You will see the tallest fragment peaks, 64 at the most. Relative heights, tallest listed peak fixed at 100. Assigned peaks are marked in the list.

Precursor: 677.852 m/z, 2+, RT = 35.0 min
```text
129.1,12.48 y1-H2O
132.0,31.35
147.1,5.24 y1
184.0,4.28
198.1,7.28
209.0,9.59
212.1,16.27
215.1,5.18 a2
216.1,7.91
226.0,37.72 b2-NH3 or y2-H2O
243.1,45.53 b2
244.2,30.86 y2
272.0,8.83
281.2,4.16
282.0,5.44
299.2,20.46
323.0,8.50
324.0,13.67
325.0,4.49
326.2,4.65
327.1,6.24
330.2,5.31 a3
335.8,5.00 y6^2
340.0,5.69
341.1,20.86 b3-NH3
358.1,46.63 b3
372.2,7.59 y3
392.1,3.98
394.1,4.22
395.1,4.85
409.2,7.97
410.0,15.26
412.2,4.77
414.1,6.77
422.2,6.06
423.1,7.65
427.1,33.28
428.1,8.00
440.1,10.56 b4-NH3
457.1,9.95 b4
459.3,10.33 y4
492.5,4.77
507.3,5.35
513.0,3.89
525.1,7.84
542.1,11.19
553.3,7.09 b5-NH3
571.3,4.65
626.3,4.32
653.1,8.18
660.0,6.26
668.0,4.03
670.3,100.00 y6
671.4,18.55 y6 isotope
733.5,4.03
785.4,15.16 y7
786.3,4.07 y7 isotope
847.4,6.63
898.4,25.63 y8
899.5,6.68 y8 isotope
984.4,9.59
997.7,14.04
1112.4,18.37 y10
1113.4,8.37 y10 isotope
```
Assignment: NQDVLDPNSKPK
Probability correct: 99%
Mods: none | Monoisotopic mass: 1353.6888 Da | Share of listed intensity explained: 56% | Backbone bonds with an ion: 9 of 11 | Neutral mass: 1353.689 Da | Order taken from the database: N1-Q2, P7-N8

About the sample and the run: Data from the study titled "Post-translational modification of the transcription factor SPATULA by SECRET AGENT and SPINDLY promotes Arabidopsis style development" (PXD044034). The sample derives from Arabidopsis thaliana. Conditions of this sample: material: inflorescence. Peptides were produced with trypsin as the protease. Fragmentation by HCD; spectra measured on Orbitrap Fusion. The fragment scans are low resolution (about ±0.5 m/z).